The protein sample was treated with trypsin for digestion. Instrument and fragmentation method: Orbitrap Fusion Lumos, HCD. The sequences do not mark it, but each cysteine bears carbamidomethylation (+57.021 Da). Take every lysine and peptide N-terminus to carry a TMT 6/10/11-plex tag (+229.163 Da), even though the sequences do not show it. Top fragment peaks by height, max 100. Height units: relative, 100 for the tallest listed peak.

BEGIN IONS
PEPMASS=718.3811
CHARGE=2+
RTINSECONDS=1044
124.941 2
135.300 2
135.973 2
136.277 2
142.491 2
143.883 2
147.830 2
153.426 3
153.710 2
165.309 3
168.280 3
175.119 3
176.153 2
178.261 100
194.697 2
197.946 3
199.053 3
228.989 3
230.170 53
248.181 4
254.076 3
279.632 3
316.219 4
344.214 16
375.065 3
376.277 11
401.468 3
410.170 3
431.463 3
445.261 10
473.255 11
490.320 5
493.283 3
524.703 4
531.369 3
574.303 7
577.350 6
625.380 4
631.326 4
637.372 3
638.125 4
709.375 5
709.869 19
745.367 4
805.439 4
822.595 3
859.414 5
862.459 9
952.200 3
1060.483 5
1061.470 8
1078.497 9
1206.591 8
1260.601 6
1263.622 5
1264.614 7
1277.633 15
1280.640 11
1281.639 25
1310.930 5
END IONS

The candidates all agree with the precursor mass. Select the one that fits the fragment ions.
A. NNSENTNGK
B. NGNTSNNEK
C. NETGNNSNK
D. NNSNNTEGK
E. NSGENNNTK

Best fit: C
Matched b and y ions by option: 3 for A, 3 for B, 12 for C, 3 for D and 3 for E.

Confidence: 99%
Annotated peaks: 230.170 cleaved tag | 709.869 parent-NH3(2+) | 344.214 b1 | 376.277 y1 | 473.255 b2 | 445.261 a2 | 862.459 y6 | 574.303 b3 | 577.350 y3 | 859.414 b6 | 490.320 y2 | 709.375 parent-H2O(2+) | 1060.483 b8 | 805.439 y5 | 316.219 a1 | 631.326 b4 | 745.367 b5